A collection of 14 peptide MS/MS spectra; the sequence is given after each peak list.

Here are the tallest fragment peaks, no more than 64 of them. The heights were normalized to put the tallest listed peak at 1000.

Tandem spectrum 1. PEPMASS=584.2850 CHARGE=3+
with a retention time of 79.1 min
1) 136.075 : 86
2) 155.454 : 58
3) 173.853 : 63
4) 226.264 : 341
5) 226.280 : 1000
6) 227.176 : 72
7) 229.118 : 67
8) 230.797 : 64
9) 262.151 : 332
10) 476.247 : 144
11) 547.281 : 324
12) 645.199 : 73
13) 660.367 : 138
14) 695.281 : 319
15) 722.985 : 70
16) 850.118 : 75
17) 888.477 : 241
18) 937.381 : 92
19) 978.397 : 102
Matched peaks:
y2: 262.151
y5: 547.281
b6: 695.281
y8: 888.477
y4: 476.247
y6: 660.367
b9: 978.397
Imm-Y: 136.075
int LL: 227.176
int DL: 229.118
Leading candidate: YVM[Oxidation]GNNPADLLAVDSR (probable)
Calculated mass: 1749.8356 Da
Precursor mass error: -1.4 ppm
Intensity explained: 50%
Backbone bonds with an ion: 7 of 15
Measured neutral mass: 1749.833 Da
Order not shown by the fragments: Y1-N6, P7-A8, V13-D14, S15-R16

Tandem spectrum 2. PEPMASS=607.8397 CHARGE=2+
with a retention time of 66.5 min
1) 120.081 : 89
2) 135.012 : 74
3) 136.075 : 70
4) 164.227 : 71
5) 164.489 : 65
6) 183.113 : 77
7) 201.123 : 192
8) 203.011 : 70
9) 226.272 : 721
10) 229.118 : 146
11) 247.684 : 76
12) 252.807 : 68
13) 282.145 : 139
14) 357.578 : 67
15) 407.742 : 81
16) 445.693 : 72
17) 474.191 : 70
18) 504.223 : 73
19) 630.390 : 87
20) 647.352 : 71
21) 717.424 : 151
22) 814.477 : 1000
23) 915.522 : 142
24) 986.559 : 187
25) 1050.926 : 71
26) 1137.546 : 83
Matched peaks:
y8: 814.477
a2: 201.123
y10: 986.559
y7: 717.424
b2: 229.118
y9: 915.522
b3-H2O: 282.145
y6: 630.390
y8++: 407.742
Leading candidate: EVATPSSLAALR (probable)
Calculated mass: 1213.6667 Da
Precursor mass error: -1.5 ppm
Intensity explained: 53%
Backbone bonds with an ion: 5 of 11
Measured neutral mass: 1213.665 Da
Order not shown by the fragments: E1-V2, S7-R12

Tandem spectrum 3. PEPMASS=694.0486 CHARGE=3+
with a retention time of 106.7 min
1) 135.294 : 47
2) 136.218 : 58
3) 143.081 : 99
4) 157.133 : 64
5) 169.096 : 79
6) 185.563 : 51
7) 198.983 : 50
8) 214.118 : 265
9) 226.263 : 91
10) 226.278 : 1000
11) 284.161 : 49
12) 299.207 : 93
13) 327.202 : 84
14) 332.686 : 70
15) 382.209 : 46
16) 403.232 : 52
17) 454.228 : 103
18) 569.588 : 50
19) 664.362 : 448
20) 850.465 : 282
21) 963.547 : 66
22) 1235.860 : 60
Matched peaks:
y6: 664.362
y8: 850.465
b3: 214.118
y4: 454.228
b2: 143.081
a4: 299.207
b4: 327.202
y6++: 332.686
y9: 963.547
y5++: 284.161
Leading candidate: AAAIVEYGLQTISVPLGYSK (probable)
Calculated mass: 2079.1252 Da
Precursor mass error: -0.6 ppm
Intensity explained: 49%
Backbone bonds with an ion: 8 of 19
Measured neutral mass: 2079.124 Da
Order not shown by the fragments: V5-T11, S13-V14, G17-K20

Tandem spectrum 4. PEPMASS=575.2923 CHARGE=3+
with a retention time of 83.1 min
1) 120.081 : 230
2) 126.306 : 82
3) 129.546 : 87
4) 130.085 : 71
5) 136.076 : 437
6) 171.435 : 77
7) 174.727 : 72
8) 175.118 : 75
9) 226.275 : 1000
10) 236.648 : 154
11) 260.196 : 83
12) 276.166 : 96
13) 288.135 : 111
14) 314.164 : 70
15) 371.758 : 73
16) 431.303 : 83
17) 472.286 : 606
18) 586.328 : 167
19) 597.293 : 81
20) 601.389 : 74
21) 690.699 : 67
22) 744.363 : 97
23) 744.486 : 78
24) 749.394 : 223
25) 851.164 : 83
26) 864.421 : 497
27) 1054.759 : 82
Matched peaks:
y4: 472.286
y7: 864.421
Imm-Y: 136.076
Imm-F: 120.081
y6: 749.394
y5: 586.328
y4++: 236.648
b3-H2O: 288.135
b7-NH3: 744.363
y2: 276.166
y1: 175.118
Leading candidate: FGTVLENVDYNPVTR (probable)
Calculated mass: 1722.8577 Da
Precursor mass error: -1.5 ppm
Intensity explained: 55%
Backbone bonds with an ion: 6 of 14
Measured neutral mass: 1722.855 Da
Order not shown by the fragments: F1-V8, P12-V13

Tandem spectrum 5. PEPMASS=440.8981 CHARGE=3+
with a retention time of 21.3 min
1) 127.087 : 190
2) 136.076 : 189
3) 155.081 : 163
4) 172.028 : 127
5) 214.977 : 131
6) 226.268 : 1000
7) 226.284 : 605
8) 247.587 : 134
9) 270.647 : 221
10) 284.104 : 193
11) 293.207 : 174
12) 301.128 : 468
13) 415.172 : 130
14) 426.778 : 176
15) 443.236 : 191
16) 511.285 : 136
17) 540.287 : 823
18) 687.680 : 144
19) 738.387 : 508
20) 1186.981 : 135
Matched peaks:
y5: 540.287
y7: 738.387
b2: 301.128
y5++: 270.647
y4: 443.236
int GP-CO: 127.087
Imm-Y: 136.076
int GP: 155.081
Leading candidate: YHGPKPTPGPNR (probable)
Calculated mass: 1319.6735 Da
Precursor mass error: -0.8 ppm
Intensity explained: 47%
Backbone bonds with an ion: 4 of 11
Measured neutral mass: 1319.672 Da
Order not shown by the fragments: Y1-H2, G3-K5, P6-T7, G9-R12

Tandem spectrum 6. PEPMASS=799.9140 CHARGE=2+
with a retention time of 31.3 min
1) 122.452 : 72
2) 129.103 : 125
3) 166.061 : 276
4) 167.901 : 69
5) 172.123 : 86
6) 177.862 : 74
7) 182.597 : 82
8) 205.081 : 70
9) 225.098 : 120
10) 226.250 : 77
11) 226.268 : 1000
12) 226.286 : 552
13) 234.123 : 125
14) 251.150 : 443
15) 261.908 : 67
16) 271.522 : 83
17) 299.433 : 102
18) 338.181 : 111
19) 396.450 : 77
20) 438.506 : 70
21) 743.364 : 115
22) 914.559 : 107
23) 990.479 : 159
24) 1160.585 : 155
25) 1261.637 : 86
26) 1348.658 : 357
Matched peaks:
b2: 251.150
y13: 1348.658
y9: 990.479
y11: 1160.585
y1-H2O: 129.103
y14++: 743.364
b3: 338.181
y12: 1261.637
Leading candidate: IHSTGISNTDAQLNK (probable)
Calculated mass: 1597.8060 Da
Precursor mass error: +4.7 ppm
Intensity explained: 33%
Backbone bonds with an ion: 5 of 14
Measured neutral mass: 1597.813 Da
Order not shown by the fragments: G5-I6, S7-K15

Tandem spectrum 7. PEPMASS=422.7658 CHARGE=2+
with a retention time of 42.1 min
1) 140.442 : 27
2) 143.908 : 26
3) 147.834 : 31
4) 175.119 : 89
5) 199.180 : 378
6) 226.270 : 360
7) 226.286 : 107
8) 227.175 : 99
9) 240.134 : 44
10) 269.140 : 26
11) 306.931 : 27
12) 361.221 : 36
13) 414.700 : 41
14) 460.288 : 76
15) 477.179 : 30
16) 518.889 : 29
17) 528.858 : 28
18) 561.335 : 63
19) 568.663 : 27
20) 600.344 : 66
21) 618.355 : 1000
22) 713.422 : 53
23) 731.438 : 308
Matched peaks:
y6: 618.355
a2: 199.180
y7: 731.438
b2: 227.175
y1: 175.119
y4: 460.288
y6-H2O: 600.344
y5: 561.335
y7-H2O: 713.422
y3: 361.221
Leading candidate: ILGTVVSR (secure)
Calculated mass: 843.5178 Da
Precursor mass error: -0.9 ppm
Intensity explained: 73%
Backbone bonds with an ion: 6 of 7
Measured neutral mass: 843.517 Da
Order not shown by the fragments: V6-S7

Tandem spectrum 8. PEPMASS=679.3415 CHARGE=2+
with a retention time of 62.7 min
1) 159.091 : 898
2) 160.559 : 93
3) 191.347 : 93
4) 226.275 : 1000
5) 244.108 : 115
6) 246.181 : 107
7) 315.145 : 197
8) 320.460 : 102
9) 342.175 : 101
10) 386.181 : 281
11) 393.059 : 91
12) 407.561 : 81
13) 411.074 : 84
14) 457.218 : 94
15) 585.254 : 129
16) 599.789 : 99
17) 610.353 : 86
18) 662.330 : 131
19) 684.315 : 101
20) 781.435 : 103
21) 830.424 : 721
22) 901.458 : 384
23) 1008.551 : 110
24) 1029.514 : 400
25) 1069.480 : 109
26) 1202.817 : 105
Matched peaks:
Imm-W: 159.091
y8: 830.424
y11: 1029.514
y9: 901.458
b4: 386.181
int AWG: 315.145
y6: 662.330
int PASVDD: 585.254
int WG: 244.108
y2: 246.181
y12-NH3++: 599.789
b5: 457.218
Leading candidate: AAWGAAPASVDDVK (probable)
Calculated mass: 1356.6674 Da
Precursor mass error: +0.8 ppm
Intensity explained: 61%
Backbone bonds with an ion: 6 of 13
Measured neutral mass: 1356.668 Da
Order not shown by the fragments: A1-W3, P7-A8, S9-D12, V13-K14

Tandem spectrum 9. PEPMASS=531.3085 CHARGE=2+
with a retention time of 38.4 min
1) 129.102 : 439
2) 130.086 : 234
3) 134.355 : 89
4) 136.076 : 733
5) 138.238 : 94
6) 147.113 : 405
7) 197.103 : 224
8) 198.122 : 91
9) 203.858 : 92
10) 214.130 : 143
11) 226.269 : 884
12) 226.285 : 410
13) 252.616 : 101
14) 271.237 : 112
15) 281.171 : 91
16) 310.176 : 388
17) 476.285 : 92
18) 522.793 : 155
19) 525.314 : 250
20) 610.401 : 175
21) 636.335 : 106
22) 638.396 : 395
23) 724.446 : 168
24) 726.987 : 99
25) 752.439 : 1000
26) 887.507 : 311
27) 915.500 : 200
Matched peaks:
b7: 752.439
Imm-Y: 136.076
y1-H2O: 129.102
y1: 147.113
b6: 638.396
y2: 310.176
a8: 887.507
b5: 525.314
y1-NH3: 130.086
b2-NH3: 197.103
b8: 915.500
a6: 610.401
a7: 724.446
precursor-NH3++: 522.793
b2: 214.130
Leading candidate: GRPTLLNYK (secure)
Calculated mass: 1060.6029 Da
Precursor mass error: -0.5 ppm
Intensity explained: 70%
Backbone bonds with an ion: 5 of 8
Measured neutral mass: 1060.602 Da
Order not shown by the fragments: G1-R2, P3-L5

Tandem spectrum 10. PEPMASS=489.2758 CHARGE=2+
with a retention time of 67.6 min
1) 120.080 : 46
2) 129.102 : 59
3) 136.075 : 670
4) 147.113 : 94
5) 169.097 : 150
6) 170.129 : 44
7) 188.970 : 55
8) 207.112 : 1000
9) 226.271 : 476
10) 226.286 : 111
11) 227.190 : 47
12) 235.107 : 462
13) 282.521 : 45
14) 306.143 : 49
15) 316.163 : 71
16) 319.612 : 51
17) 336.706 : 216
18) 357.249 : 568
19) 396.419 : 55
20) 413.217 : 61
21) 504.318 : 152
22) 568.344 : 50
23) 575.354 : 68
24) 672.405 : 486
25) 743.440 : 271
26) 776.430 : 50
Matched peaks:
a2: 207.112
Imm-Y: 136.075
y3: 357.249
y6: 672.405
b2: 235.107
y7: 743.440
y6++: 336.706
y4: 504.318
int AP: 169.097
y1: 147.113
int PAF: 316.163
y5: 575.354
int PAFP: 413.217
y1-H2O: 129.102
b3: 306.143
Imm-F: 120.080
Leading candidate: AYAPAFPLK (secure)
Calculated mass: 976.5382 Da
Precursor mass error: -1.2 ppm
Intensity explained: 82%
Backbone bonds with an ion: 6 of 8
Measured neutral mass: 976.537 Da
Order not shown by the fragments: A1-Y2, P7-L8

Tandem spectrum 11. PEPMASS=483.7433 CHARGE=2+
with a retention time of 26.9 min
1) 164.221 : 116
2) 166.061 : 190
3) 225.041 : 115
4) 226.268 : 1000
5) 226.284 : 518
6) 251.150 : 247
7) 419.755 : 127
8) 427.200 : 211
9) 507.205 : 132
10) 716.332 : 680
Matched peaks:
y6: 716.332
b2: 251.150
y7++: 427.200
Leading candidate: LHAYYSGR (probable)
Calculated mass: 965.4719 Da
Precursor mass error: +0.1 ppm
Intensity explained: 34%
Backbone bonds with an ion: 2 of 7
Measured neutral mass: 965.472 Da
Order not shown by the fragments: A3-R8

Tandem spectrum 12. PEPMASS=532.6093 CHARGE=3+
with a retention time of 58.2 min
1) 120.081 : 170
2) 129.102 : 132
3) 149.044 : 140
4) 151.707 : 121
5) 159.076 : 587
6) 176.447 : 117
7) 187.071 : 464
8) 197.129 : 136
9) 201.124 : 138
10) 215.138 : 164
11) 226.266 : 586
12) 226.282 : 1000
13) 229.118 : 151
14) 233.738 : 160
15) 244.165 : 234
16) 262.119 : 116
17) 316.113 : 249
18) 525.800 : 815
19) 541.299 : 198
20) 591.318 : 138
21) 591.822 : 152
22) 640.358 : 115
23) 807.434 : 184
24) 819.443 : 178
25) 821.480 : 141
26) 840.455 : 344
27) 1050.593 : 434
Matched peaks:
y9++: 525.800
a2: 159.076
b2: 187.071
y9: 1050.593
y7: 840.455
b3: 316.113
y2: 244.165
y10++ isotope: 591.822
int EV: 229.118
y10++: 591.318
int EV-CO: 201.124
y1-H2O: 129.102
Leading candidate: DAEVMPIVDRPEPK (probable)
Calculated mass: 1594.8025 Da
Precursor mass error: +2.2 ppm
Intensity explained: 52%
Backbone bonds with an ion: 6 of 13
Measured neutral mass: 1594.806 Da
Order not shown by the fragments: D1-A2, P6-I7, V8-E12, P13-K14

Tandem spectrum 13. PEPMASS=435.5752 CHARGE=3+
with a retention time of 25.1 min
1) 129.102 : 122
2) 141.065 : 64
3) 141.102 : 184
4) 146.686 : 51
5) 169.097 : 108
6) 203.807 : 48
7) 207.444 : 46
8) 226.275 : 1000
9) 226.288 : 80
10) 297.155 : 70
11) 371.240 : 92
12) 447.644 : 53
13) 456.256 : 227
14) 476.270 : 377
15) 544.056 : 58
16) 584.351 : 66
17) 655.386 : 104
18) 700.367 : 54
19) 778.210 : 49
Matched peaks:
y10++: 476.270
y4: 456.256
y6: 655.386
int GAPA: 297.155
y5: 584.351
Leading candidate: GGAPAPGAAAKPPSR (probable)
Calculated mass: 1303.6997 Da
Precursor mass error: +3.1 ppm
Intensity explained: 30%
Backbone bonds with an ion: 4 of 14
Measured neutral mass: 1303.704 Da
Order not shown by the fragments: G1-A5, P6-A9, P12-R15

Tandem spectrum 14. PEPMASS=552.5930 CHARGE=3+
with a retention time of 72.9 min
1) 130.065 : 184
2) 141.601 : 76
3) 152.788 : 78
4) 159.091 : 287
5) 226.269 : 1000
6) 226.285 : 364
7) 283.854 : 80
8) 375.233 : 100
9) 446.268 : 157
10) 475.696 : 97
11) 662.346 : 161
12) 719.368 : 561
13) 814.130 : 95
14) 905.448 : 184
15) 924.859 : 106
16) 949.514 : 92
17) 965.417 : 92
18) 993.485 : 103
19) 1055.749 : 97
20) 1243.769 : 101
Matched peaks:
y7: 719.368
Imm-W: 159.091
y8: 905.448
y6: 662.346
y4: 446.268
y3: 375.233
Leading candidate: LDTGNYSWGSEAVTR (probable)
Calculated mass: 1654.7587 Da
Precursor mass error: -0.9 ppm
Intensity explained: 36%
Backbone bonds with an ion: 5 of 14
Measured neutral mass: 1654.757 Da
Order not shown by the fragments: L1-S7, S10-E11, V13-R15

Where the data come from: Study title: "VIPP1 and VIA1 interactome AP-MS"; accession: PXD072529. Species in the dataset: Synechocystis sp. PCC 6803 and Chlamydomonas reinhardtii. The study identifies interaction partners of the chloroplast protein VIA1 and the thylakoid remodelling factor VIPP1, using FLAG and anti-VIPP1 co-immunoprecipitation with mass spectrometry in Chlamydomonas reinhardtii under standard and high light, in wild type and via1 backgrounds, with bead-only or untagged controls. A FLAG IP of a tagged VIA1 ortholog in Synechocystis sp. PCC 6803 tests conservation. Sample conditions: extract: co-immunoprecipitation eluate, in-gel trypsin digest. Enzyme used for proteolysis: trypsin. Fragmentation was done with HCD.